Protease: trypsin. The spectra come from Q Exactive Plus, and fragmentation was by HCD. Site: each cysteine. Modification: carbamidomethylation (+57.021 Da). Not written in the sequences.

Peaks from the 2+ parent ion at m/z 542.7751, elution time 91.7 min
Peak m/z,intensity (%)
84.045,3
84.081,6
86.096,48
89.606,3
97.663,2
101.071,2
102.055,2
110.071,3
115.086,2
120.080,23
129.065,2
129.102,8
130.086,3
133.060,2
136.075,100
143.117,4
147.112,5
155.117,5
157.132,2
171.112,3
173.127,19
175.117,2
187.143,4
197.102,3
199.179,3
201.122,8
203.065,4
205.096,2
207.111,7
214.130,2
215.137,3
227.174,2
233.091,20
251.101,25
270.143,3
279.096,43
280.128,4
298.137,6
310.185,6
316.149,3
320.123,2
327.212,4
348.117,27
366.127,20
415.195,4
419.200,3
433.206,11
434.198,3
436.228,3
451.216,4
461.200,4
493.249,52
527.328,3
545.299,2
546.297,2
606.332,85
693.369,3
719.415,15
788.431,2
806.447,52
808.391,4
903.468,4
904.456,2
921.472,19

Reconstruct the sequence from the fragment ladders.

The precursor's neutral mass is 1083.536 Da, given m/z 542.7751 and charge 2+.

y ladder, read from the C-terminal end, beginning with water plus a proton (19.018):
y1 133.060: +114.042 = N
y2 280.128: +147.068 = F
y3 436.228: +156.100 = R
y4 493.249: +57.021 = G
y5 606.332: +113.083 = L/I
y6 719.415: +113.083 = L/I
y7 806.447: +87.032 = S
y8 921.472: +115.025 = D
Last y ion to MH+: 163.07 = Y

b-ion ladder, read starting at the N-terminus, from a single proton (1.007):
b2 279.096: +278.089 = a mass that would fit D + Y, or M + M(+15.99)
b3 366.127: +87.031 = S

The assignment is YDSILGRFN, and calculation gives its mass as 1083.535 Da. The ladders do not distinguish L from I.

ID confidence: 99%
Ions assigned:
- 133.06: y1
- 280.13: y2
- 436.23: y3
- 493.25: y4
- 606.33: y5
- 719.42: y6
- 806.45: y7
- 921.47: y8
- 279.10: b2
- 366.13: b3
- 419.20: y3-NH3
- 788.43: y7-H2O
- 903.47: y8-H2O
- 348.12: b3-H2O
- 461.20: b4-H2O
- 251.10: a2
- 143.12: int. LG-CO
- 171.11: int. LG
- 173.13: int. SI-CO
- 199.18: int. IL-CO
- 201.12: int. SI
- 203.07: int. DS
- 214.13: int. GR
- 227.17: int. IL
- 298.14: int. DSI-H2O
- 316.15: int. DSI
- 327.21: int. LGR
- 86.10: L/I immonium
- 120.08: F immonium
- 136.08: Y immonium